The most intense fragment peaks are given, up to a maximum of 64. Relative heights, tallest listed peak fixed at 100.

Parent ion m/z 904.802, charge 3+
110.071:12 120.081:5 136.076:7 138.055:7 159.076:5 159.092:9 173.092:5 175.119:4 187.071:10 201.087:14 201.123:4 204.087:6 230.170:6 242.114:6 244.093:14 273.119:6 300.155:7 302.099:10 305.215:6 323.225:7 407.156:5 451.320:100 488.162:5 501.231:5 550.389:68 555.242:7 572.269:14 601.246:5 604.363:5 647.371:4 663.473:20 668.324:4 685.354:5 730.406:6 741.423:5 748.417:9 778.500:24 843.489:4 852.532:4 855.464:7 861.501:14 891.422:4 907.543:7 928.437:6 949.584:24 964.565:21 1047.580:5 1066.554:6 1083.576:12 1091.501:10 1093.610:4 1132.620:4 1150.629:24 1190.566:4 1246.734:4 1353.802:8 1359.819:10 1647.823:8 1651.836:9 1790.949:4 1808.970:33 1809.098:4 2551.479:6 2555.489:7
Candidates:
- AEVSNAIDQYVTGTIGEGEDLVK[+304.2071] (99%)
Calculated monoisotopic mass: 2711.3826 Da
Explained intensity: 60%
From protein: Bifunctional purine biosynthesis protein ATIC (Atic, O35567)
Protein positions: 485-507
Labelled peaks: imm Y at 136.076, TG internal at 159.076, a2 at 173.092, GE internal at 187.071, b2 at 201.087, VT internal at 201.123, DQ internal at 244.093, SNA internal at 273.119, b3 at 300.155, GED internal at 302.099, cleaved tag at 305.215, DQY internal at 407.156, y1 at 451.320, b5 at 501.231, y2 at 550.389, b6-NH3 at 555.242, b6 at 572.269, y3 at 663.473, b7-NH3 at 668.324, b7 at 685.354, y4 at 778.500, y5 at 907.543, b9 at 928.437, y6 at 964.565, b10 at 1091.501, y7 at 1093.610, y8-H2O at 1132.620, y8 at 1150.629, b11 at 1190.566

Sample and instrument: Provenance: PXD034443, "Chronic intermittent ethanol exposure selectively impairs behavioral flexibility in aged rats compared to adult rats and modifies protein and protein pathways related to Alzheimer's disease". Organism: Rattus norvegicus. Experimental condition: material: hippocampus; time: aged (70 weeks old at start); tmt mix: ethanol gavage and water gavage rats; fraction: 11. The proteins underwent trypsin digestion. Acquired on Q Exactive HF.